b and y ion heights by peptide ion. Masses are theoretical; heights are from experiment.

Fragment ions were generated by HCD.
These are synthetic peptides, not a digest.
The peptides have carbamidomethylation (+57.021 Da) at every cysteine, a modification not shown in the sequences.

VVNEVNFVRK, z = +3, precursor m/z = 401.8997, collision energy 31
BEGIN PEAKS
147.113, 4314 (y1)
199.144, 1827 (b2)
303.214, 1716 (y2)
381.735, 867 (y6^2)
442.230, 742 (b4)
446.256, 1060 (y7^2)
503.277, 5713 (y8^2)
549.351, 2256 (y4)
552.812, 3145 (y9^2)
663.394, 10000 (y5)
762.462, 6675 (y6)
891.505, 1892 (y7)
901.478, 1418 (b8)
1005.548, 867 (y8)
END PEAKS

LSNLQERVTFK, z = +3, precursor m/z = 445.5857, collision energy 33
BEGIN PEAKS
147.113, 3181 (y1)
201.123, 1433 (b2)
294.181, 2192 (y2)
315.166, 921 (b3)
325.703, 104 (y5^2)
390.224, 297 (y6^2)
395.229, 864 (y3)
421.230, 83 (b7^2)
454.253, 1094 (y7^2)
494.297, 289 (y4)
510.795, 2468 (y8^2)
567.817, 3906 (y9^2)
611.333, 10000 (y10^2)
650.398, 891 (y5)
779.441, 2114 (y6)
841.453, 529 (b7)
907.500, 3142 (y7)
1020.584, 1151 (y8)
END PEAKS

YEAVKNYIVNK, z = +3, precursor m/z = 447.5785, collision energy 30
BEGIN PEAKS
131.081, 986 (y2^2)
147.113, 7837 (y1)
261.156, 4551 (y2)
293.113, 5718 (b2)
360.224, 3770 (y3)
364.150, 986 (b3)
439.758, 4436 (y7^2)
473.308, 1707 (y4)
489.293, 1194 (y8^2)
524.811, 10000 (y9^2)
589.332, 6089 (y10^2)
636.372, 1469 (y5)
705.357, 869 (b6)
750.414, 2815 (y6)
868.420, 985 (b7)
878.509, 1498 (y7)
END PEAKS

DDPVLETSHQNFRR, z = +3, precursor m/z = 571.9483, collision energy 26
BEGIN PEAKS
175.119, 247 (y1)
231.061, 1100 (b2)
328.114, 857 (b3)
427.182, 582 (b4)
472.744, 259 (y7^2)
523.268, 1131 (y8^2)
540.266, 292 (b5)
587.789, 3089 (y9^2)
644.331, 10000 (y10^2)
693.865, 3443 (y11^2)
742.392, 8095 (y12^2)
END PEAKS

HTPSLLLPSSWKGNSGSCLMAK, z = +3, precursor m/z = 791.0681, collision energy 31
BEGIN PEAKS
147.113, 1477 (y1)
212.103, 261 (b4^2)
218.150, 1059 (y2)
239.114, 10000 (b2)
325.187, 223 (b6^2)
349.190, 924 (y3)
462.274, 335 (y4)
536.283, 322 (b5)
576.779, 495 (y11^2)
622.305, 355 (y5)
649.367, 687 (b6)
713.334, 461 (y13^2)
759.907, 566 (b14^2)
762.451, 922 (b7)
766.359, 615 (y7)
805.377, 1941 (y15^2)
853.391, 829 (y8)
861.919, 447 (y16^2)
918.461, 288 (y17^2)
967.434, 398 (y9)
1024.455, 2389 (y10)
1067.045, 3149 (y20^2)
1152.550, 721 (y11)
1338.629, 398 (y12)
1609.746, 1720 (y15)
END PEAKS

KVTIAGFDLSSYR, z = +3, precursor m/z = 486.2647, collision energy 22
BEGIN PEAKS
175.119, 156 (y1)
213.111, 68 (y3^2)
228.171, 243 (b2)
256.627, 551 (y4^2)
257.173, 91 (b5^2)
285.684, 98 (b6^2)
313.169, 1052 (y5^2)
329.218, 272 (b3)
338.182, 558 (y2)
359.218, 217 (b7^2)
370.682, 292 (y6^2)
416.732, 1048 (b8^2)
425.214, 3132 (y3)
442.302, 918 (b4)
444.217, 299 (y7^2)
472.727, 84 (y8^2)
473.274, 295 (b9^2)
508.246, 87 (y9^2)
512.246, 10000 (y4)
513.340, 1101 (b5)
516.790, 402 (b10^2)
560.306, 22 (b11^2)
564.788, 34 (y10^2)
570.361, 2484 (b6)
625.330, 2130 (y5)
664.846, 11 (y12^2)
717.429, 925 (b7)
740.357, 1760 (y6)
832.456, 4531 (b8)
887.426, 55 (y7)
944.447, 96 (y8)
945.540, 334 (b9)
1032.572, 12 (b10)
END PEAKS

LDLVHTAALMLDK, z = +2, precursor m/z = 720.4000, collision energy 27
BEGIN PEAKS
147.113, 2012 (y1)
229.118, 1428 (b2)
262.140, 3064 (y2)
342.202, 6641 (b3)
375.224, 1714 (y3)
441.271, 1493 (b4)
467.771, 134 (b9^2)
500.268, 7974 (y9^2)
506.264, 1572 (y4)
549.802, 2693 (y10^2)
578.330, 3167 (b5)
606.344, 6411 (y11^2)
619.348, 937 (y5)
647.347, 119 (b12^2)
663.858, 2191 (y12^2)
679.377, 1833 (b6)
690.385, 1534 (y6)
750.414, 1009 (b7)
761.423, 3008 (y7)
821.452, 1536 (b8)
862.470, 6201 (y8)
934.536, 2307 (b9)
999.529, 10000 (y9)
1065.576, 1908 (b10)
1098.598, 1466 (y10)
1178.660, 1053 (b11)
1211.682, 341 (y11)
1293.687, 1126 (b12)
END PEAKS

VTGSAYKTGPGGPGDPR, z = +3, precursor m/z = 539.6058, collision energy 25
BEGIN PEAKS
175.119, 114 (y1)
201.123, 2849 (b2)
258.145, 82 (b3)
271.140, 237 (y5^2)
272.172, 10000 (y2)
299.651, 58 (y6^2)
345.177, 226 (b4)
376.688, 153 (y8^2)
405.199, 47 (y9^2)
416.214, 213 (b5)
444.220, 50 (y4)
455.723, 47 (y10^2)
519.770, 213 (y11^2)
538.772, 59 (b12^2)
541.273, 314 (y5)
579.277, 149 (b6)
598.294, 125 (y6)
601.302, 774 (y12^2)
615.809, 45 (b14^2)
636.820, 743 (y13^2)
655.316, 258 (y7)
673.323, 820 (b15^2)
680.336, 743 (y14^2)
708.847, 7114 (y15^2)
752.369, 159 (y8)
759.371, 2247 (y16^2)
808.420, 65 (b8)
809.390, 165 (y9)
865.441, 142 (b9)
910.438, 214 (y10)
1019.516, 51 (b11)
1038.533, 45 (y11)
1076.537, 101 (b12)
END PEAKS

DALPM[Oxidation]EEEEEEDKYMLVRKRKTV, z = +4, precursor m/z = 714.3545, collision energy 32
BEGIN PEAKS
118.086, 245 (y1)
187.071, 5522 (b2)
211.147, 195 (y5^3)
300.155, 1464 (b3)
347.229, 138 (y3)
443.801, 117 (y7^2)
474.631, 322 (y11^3)
503.330, 76 (y4)
512.973, 546 (y12^3)
555.987, 227 (y13^3)
565.863, 399 (y9^2)
599.001, 444 (y14^3)
631.425, 136 (y5)
642.016, 169 (y15^3)
647.395, 1680 (y10^2)
685.030, 197 (y16^3)
711.442, 2410 (y11^2)
728.044, 362 (y17^3)
768.956, 1440 (y12^2)
771.058, 1110 (y18^3)
820.070, 2034 (y19^3)
833.477, 1259 (y13^2)
852.421, 10000 (y20^3)
897.998, 1292 (y14^2)
962.520, 1281 (y15^2)
1027.041, 1490 (y16^2)
1091.562, 1182 (y17^2)
1156.083, 2037 (y18^2)
1229.601, 279 (y19^2)
END PEAKS

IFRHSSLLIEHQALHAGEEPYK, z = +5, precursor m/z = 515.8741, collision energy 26
BEGIN PEAKS
147.113, 5649 (y1)
277.664, 2930 (b4^2)
321.180, 2500 (b5^2)
364.696, 1058 (b6^2)
397.190, 1090 (y7^2)
407.229, 5586 (y3)
421.238, 1622 (b7^2)
445.251, 2499 (b11^3)
460.562, 2612 (y12^3)
465.719, 1439 (y8^2)
477.780, 4807 (b8^2)
487.937, 936 (b12^3)
511.616, 2930 (b13^3)
534.322, 1158 (b9^2)
536.271, 2384 (y4)
541.271, 928 (y14^3)
554.320, 972 (b4)
557.780, 1455 (y10^2)
594.997, 1606 (b15^3)
598.843, 4194 (b10^2)
616.660, 2041 (y16^3)
621.809, 3828 (y11^2)
645.671, 2761 (y17^3)
674.681, 1095 (y18^3)
680.697, 1210 (b18^3)
690.339, 3145 (y12^2)
722.336, 6235 (y6)
723.711, 10000 (b19^3)
731.402, 1042 (b12^2)
754.860, 2742 (y13^2)
766.920, 5562 (b13^2)
793.373, 5728 (y7)
811.402, 1572 (y14^2)
823.462, 4500 (b14^2)
END PEAKS

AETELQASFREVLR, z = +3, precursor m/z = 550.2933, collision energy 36
BEGIN PEAKS
175.119, 2043 (y1)
201.087, 2661 (b2)
288.203, 90 (y2)
302.135, 258 (b3)
387.271, 544 (y3)
410.245, 239 (y6^2)
431.177, 77 (b4)
453.761, 521 (y7^2)
489.280, 2563 (y8^2)
516.314, 399 (y4)
553.309, 3684 (y9^2)
609.851, 6953 (y10^2)
672.415, 123 (y5)
674.373, 3645 (y11^2)
724.896, 10000 (y12^2)
789.418, 809 (y13^2)
906.516, 95 (y7)
END PEAKS

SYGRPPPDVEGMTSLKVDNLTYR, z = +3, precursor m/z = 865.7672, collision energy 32
BEGIN PEAKS
175.119, 3547 (y1)
464.225, 5659 (b4)
485.243, 2205 (b9^2)
504.777, 3354 (y8^2)
549.764, 1388 (b10^2)
561.319, 923 (y9^2)
578.275, 4368 (b11^2)
604.835, 1035 (y10^2)
643.795, 1025 (b12^2)
655.359, 1125 (y11^2)
666.357, 5259 (y5)
694.319, 1443 (b13^2)
749.390, 3201 (y13^2)
781.384, 4985 (y6)
863.446, 2629 (y15^2)
870.410, 6528 (b8)
880.452, 10000 (y7)
965.472, 1241 (b18^2)
969.479, 3950 (b9)
969.485, 3950 (y17^2)
1008.547, 7803 (y8)
1018.012, 1460 (y18^2)
1066.538, 3303 (y19^2)
1098.521, 4763 (b10)
1121.631, 2800 (y9)
1155.543, 4197 (b11)
1208.663, 3481 (y10)
1309.711, 2291 (y11)
1387.631, 894 (b13)
END PEAKS

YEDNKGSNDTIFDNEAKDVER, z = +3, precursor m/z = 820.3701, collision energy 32
BEGIN PEAKS
175.119, 4219 (y1)
293.113, 4387 (b2)
304.162, 1569 (y2)
323.680, 421 (y5^2)
359.198, 1038 (y6^2)
403.230, 5459 (y3)
408.140, 1953 (b3)
423.719, 409 (y7^2)
480.741, 4170 (y8^2)
512.204, 1447 (b9^2)
518.257, 5586 (y4)
522.183, 1033 (b4)
538.254, 2214 (y9^2)
562.728, 2239 (b10^2)
611.789, 6309 (y10^2)
646.352, 4065 (y5)
650.278, 1145 (b5)
668.331, 1301 (y11^2)
707.299, 811 (b6)
717.389, 6162 (y6)
718.854, 1825 (y12^2)
776.368, 1152 (y13^2)
794.332, 699 (b7)
833.389, 786 (y14^2)
846.432, 2810 (y7)
876.905, 1506 (y15^2)
905.416, 7241 (y16^2)
907.379, 211 (b16^2)
908.374, 422 (b8)
960.474, 5669 (y8)
969.464, 2152 (y17^2)
1023.401, 1465 (b9)
1026.485, 850 (y18^2)
1028.940, 346 (b18^2)
1075.501, 8115 (y9)
1083.999, 1437 (y19^2)
1124.449, 2539 (b10)
1148.520, 273 (y20^2)
1222.570, 10000 (y10)
1237.533, 1392 (b11)
1335.654, 1193 (y11)
1384.602, 276 (b12)
1436.702, 559 (y12)
1499.629, 483 (b13)
1551.729, 227 (y13)
END PEAKS